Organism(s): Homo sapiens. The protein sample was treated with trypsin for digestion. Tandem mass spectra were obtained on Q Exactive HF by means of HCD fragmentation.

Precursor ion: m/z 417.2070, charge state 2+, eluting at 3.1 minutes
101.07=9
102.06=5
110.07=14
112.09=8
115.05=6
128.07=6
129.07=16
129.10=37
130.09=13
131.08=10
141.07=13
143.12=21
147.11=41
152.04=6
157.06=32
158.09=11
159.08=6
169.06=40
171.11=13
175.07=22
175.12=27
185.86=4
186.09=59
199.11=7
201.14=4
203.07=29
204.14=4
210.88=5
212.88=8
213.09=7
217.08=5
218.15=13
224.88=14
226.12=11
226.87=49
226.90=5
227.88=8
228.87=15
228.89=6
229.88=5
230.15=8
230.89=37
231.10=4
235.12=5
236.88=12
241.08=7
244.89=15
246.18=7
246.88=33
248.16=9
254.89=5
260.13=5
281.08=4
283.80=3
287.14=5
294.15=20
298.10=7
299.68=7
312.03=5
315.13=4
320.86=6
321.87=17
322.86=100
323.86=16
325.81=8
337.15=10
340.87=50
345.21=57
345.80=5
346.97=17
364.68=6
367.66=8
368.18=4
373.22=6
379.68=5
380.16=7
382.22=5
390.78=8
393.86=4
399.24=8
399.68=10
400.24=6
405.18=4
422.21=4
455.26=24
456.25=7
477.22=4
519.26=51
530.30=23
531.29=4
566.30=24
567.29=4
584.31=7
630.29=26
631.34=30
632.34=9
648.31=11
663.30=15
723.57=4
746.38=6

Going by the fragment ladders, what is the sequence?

Precursor neutral mass is 832.399 Da (m/z 417.2070, charge state 2+).

y series, reading in from the C-terminus, initial value water plus a proton (19.018):
y1 147.11: +128.09 = K
y2 248.16: +101.05 = T
y3 345.21: +97.05 = P
y5 530.30: +185.09 = possibly A + N, or G + Q
y6 631.34: +101.04 = T
y7 746.38: +115.04 = D
From the last y ion up to MH+: 87.03 = S

Result: SDT[185.09 Da]PTK, incomplete where a mass is shown.

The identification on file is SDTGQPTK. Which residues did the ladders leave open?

Gap 185.09 -> GQ (185.080)
Calculated mass 832.393 Da; observed 832.399 Da.

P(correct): 99%
Fragment annotation:
  101.07 Imm-Q
  129.10 y(1)-H2O
  130.09 y(1)-NH3
  147.11 y(1)
  175.07 a(2)
  203.07 b(2)
  230.15 y(2)-H2O
  248.16 y(2)
  345.21 y(3)
  364.68 y(7)-H2O++
  455.26 y(4)-H2O
  530.30 y(5)
  631.34 y(6)
  746.38 y(7)